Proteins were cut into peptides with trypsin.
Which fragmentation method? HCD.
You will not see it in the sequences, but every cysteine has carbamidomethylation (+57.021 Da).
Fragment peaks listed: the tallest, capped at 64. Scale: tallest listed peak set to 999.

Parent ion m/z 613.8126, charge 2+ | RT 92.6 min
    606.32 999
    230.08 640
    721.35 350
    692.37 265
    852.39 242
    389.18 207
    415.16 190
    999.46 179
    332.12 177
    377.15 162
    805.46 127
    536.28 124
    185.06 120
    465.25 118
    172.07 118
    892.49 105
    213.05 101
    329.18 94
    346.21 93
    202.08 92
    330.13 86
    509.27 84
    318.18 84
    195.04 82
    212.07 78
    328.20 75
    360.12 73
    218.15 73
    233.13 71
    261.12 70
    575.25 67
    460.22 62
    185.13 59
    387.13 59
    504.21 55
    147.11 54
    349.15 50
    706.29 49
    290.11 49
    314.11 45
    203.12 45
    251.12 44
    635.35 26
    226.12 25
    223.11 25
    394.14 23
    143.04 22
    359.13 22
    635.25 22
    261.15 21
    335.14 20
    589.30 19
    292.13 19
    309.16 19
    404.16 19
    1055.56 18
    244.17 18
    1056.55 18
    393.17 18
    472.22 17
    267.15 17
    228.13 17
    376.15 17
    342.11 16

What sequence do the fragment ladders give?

Charge 2+ and m/z 613.8126 put the neutral mass of the precursor at 1225.611 Da.

y ions in order from the C-terminus, measured from water plus a proton (19.018):
y1 147.11: +128.09 = K
y2 261.15: +114.04 = N
y3 318.18: +57.03 = G
y4 465.25: +147.07 = F
y5 536.28: +71.03 = A
y6 635.35: +99.07 = V
y7 692.37: +57.02 = G
y8 805.46: +113.09 = L/I
y9 892.49: +87.03 = S
y10 1055.56: +163.07 = Y
Going from the last y ion to the whole peptide (MH+): 171.06 = a gap that may be G + N (this step gives no order)

For the b series, read from the N-terminus and start from a proton (1.007):
b2 172.07: +171.06 = a gap that may be G + N (this step gives no order)
b3 335.14: +163.07 = Y

Putting the steps together: [gap 171.06]YSLGVAFGNK. This is not a full sequence. Any L could be I.

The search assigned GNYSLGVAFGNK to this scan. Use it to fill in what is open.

171.06: GN, 171.064 by calculation
The whole peptide comes to 1225.609 Da, against 1225.611 measured.

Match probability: 99%
Labelled peaks:
y1 147.11
b2 172.07
y2 261.15
y3 318.18
b3 335.14
b4-18 404.16
y4 465.25
y5 536.28
b6-17 575.25
y6 635.35
y7 692.37
y8 805.46
y9 892.49
y10 1055.56
Probable co-eluting peptide: DNFMDPYQAK/2 at m/z 614.77, with y2 218.15, b2 230.08, y3 346.21, b3 377.15, y4 509.27, y5 606.32, y6 721.35, y7 852.39, y8 999.46